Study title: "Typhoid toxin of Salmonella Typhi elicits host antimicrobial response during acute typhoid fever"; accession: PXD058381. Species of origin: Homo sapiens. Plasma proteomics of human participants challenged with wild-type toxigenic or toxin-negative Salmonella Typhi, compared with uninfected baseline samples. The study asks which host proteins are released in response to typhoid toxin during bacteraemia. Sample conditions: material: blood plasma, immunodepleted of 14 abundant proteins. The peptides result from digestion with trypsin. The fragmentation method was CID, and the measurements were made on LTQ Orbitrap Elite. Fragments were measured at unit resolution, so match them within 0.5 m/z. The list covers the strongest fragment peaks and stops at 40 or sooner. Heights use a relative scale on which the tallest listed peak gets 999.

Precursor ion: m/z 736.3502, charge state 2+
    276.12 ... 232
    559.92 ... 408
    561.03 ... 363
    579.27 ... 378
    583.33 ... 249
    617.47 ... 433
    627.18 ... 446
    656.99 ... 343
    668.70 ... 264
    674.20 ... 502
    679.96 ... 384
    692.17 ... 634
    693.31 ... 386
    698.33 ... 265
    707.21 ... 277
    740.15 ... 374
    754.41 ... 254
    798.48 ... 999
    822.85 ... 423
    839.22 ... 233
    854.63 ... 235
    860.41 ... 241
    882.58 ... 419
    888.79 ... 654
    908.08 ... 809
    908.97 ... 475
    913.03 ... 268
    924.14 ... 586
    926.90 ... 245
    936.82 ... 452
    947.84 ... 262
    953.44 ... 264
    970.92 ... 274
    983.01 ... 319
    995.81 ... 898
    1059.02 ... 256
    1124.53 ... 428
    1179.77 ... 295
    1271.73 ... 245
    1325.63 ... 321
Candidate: no confident match
Neutral mass: 1470.686 Da